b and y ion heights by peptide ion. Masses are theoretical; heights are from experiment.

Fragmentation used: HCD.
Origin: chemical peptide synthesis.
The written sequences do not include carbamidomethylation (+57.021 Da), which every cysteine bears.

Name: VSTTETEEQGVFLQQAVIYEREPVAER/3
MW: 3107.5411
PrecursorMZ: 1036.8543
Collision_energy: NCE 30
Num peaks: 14
175.12 15 y1
187.11 8 b2
571.32 10 y5
574.79 7 y9(2+)
780.41 8 y13(2+)
844.44 17 y14(2+)
900.98 16 y15(2+)
974.52 63 y16(2+)
1052.56 100 y18(2+)
1116.59 57 y19(2+)
1181.11 44 y20(2+)
1245.63 39 y21(2+)
1296.16 53 y22(2+)
1360.68 24 y23(2+)

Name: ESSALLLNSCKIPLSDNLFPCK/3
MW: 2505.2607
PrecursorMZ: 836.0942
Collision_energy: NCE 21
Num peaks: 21
147.11 10 y1
375.15 13 b4
404.20 68 y3
488.24 11 b5
551.26 12 y4
595.80 100 y10(2+)
601.32 19 b6
602.31 13 b11(2+)
658.85 19 b12(2+)
716.39 13 y12(2+)
796.40 15 y13(2+)
893.42 13 y7
896.94 33 y15(2+)
953.48 55 y16(2+)
978.51 16 b18(2+)
980.45 22 y8
1010.02 37 y17(2+)
1075.51 15 b10
1190.59 76 y10
1203.60 16 b11
1316.69 39 b12

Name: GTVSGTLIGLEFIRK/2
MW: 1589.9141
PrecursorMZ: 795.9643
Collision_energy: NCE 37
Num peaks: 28
147.11 2 y1
159.08 12 b2
258.14 5 b3
303.21 9 y2
345.18 6 b4
402.20 1 b5
416.30 4 y3
431.76 1 y7(2+)
488.30 2 y8(2+)
503.25 2 b6
544.84 1 y9(2+)
563.37 15 y4
595.37 1 y10(2+)
616.33 2 b7
623.88 1 y11(2+)
667.40 4 y12(2+)
692.41 15 y5
716.93 1 y13(2+)
729.41 1 b8
786.44 1 b9
805.49 11 y6
862.51 100 y7
975.60 62 y8
1088.68 29 y9
1189.73 15 y10
1246.75 26 y11
1333.78 36 y12
1432.85 3 y13

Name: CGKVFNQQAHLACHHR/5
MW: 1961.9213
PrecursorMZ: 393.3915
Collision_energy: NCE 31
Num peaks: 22
156.59 28 y2(2+)
175.12 100 y1
218.06 7 b2
225.12 22 y3(2+)
305.14 22 y4(2+)
310.82 21 y7(3+)
312.18 82 y2
340.66 30 y5(2+)
346.15 18 b3
397.20 60 y6(2+)
445.22 25 b4
449.24 48 y3
465.73 67 y7(2+)
501.25 60 y8(2+)
565.28 16 y9(2+)
592.29 9 b5
609.27 50 y4
629.30 6 y10(2+)
680.30 88 y5
686.33 18 y11(2+)
793.39 54 y6
930.45 16 y7

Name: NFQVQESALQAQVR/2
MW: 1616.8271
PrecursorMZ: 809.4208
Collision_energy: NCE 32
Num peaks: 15
175.12 33 y1
262.12 24 b2
274.19 9 y2
390.18 71 b3
402.25 7 y3
473.28 21 y4
489.25 10 b4
601.34 19 y5
714.43 24 y6
785.46 25 y7
872.49 55 y8
1001.54 62 y9
1129.60 100 y10
1228.66 64 y11
1356.72 13 y12

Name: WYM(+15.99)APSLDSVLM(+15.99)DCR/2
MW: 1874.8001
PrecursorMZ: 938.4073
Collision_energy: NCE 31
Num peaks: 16
175.12 4 y1
335.15 42 y2
350.15 28 b2
450.18 5 y3
497.19 40 b3
568.22 6 b4
597.21 5 y4
654.80 25 y11(2+)
690.32 6 y12(2+)
710.30 17 y5
896.40 31 y7
1011.42 20 y8
1124.51 14 y9
1211.54 13 y10
1308.59 100 y11
1379.63 38 y12

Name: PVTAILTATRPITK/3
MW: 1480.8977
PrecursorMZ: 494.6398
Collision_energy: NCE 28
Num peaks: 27
147.11 5 y1
197.13 25 b2
248.16 4 y2
298.18 5 b3
358.23 1 y6(2+)
369.21 6 b4
393.75 1 y7(2+)
444.27 6 y8(2+)
458.30 4 y4
482.30 7 b5
500.81 13 y9(2+)
512.81 1 b10(2+)
557.35 14 y10(2+)
561.34 1 b11(2+)
592.87 13 y11(2+)
595.38 2 b6
614.40 2 y5
643.40 100 y12(2+)
668.40 1 b13(2+)
692.93 23 y13(2+)
715.45 7 y6
786.48 10 y7
887.53 19 y8
1000.61 10 y9
1024.61 1 b10
1113.70 2 y10
1184.74 1 y11

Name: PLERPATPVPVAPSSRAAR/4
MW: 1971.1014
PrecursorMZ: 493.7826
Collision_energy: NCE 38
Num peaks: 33
175.12 7 y1
211.14 2 b2
246.16 1 y2
248.65 1 b4(2+)
297.17 1 b5(2+)
317.19 1 y3
324.18 1 y6(2+)
332.69 3 b6(2+)
337.86 9 y10(3+)
340.19 1 b3
372.71 10 y7(2+)
383.22 10 b7(2+)
408.23 21 y8(2+)
431.74 7 b8(2+)
457.76 16 y9(2+)
481.28 1 b9(2+)
496.29 4 b4
506.29 100 y10(2+)
544.98 1 y16(3+)
555.82 3 y11(2+)
588.00 4 y17(3+)
593.34 1 b5
625.69 7 y18(3+)
647.36 1 y6
664.38 3 b6
690.39 1 y14(2+)
738.92 2 y15(2+)
744.41 5 y7
765.43 20 b7
815.45 4 y8
914.52 1 y9
961.55 3 b9
1011.57 1 y10

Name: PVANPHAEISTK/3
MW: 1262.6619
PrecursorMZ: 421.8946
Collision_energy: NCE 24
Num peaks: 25
147.11 11 y1
197.13 20 b2
248.16 5 y2
268.17 3 b3
308.66 17 b6(2+)
335.19 5 y3
344.18 8 b7(2+)
382.21 7 b4
393.21 13 y7(2+)
408.70 15 b8(2+)
441.74 62 y8(2+)
448.28 6 y4
465.25 8 b9(2+)
479.26 5 b5
498.76 12 y9(2+)
508.76 6 b10(2+)
534.28 100 y10(2+)
559.29 2 b11(2+)
577.32 9 y5
583.81 70 y11(2+)
648.36 32 y6
785.42 5 y7
816.40 2 b8
882.47 16 y8
996.51 2 y9

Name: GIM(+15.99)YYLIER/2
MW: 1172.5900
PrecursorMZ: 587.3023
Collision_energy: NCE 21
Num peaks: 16
171.11 14 b2
175.12 5 y1
304.16 12 y2
318.15 47 b3
417.25 16 y3
481.21 8 b4
502.25 100 y7(2+)
530.33 24 y4
558.79 4 y8(2+)
644.27 8 b5
693.39 32 y5
757.36 7 b6
856.46 64 y6
870.44 4 b7
999.49 2 b8
1003.49 32 y7

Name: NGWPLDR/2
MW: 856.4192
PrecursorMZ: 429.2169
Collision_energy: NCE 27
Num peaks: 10
172.07 5 b2
175.12 7 y1
250.65 12 y4(2+)
290.15 2 y2
343.68 2 y5(2+)
358.15 22 b3
403.23 3 y3
500.28 100 y4
686.36 5 y5
743.38 3 y6

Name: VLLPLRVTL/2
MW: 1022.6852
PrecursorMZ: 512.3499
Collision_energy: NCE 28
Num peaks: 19
132.10 1 y1
213.16 81 b2
233.15 1 y2
326.24 9 b3
332.22 1 y3
349.73 38 y6(2+)
396.28 1 b7(2+)
406.27 22 y7(2+)
423.30 1 b4
446.80 1 b8(2+)
462.82 1 y8(2+)
488.32 2 y4
601.40 4 y5
692.48 1 b6
698.46 100 y6
791.55 1 b7
811.54 31 y7
892.60 1 b8
924.62 3 y8

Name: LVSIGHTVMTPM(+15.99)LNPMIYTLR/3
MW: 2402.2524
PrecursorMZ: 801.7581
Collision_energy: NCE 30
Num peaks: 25
175.12 9 y1
213.16 13 b2
288.20 5 y2
389.25 8 y3
447.25 11 y7(2+)
552.31 20 y4
568.81 4 b11(2+)
607.36 4 b6
634.33 4 y10(2+)
642.33 8 b12(2+)
665.40 19 y5
682.86 14 y11(2+)
708.40 11 b7
796.44 11 y6
807.47 14 b8
893.49 100 y7
938.51 14 b9
1007.53 24 y8
1039.56 35 b10
1096.06 3 y19(2+)
1120.62 11 y9
1136.61 3 b11
1267.65 15 y10
1283.65 4 b12
1364.71 3 y11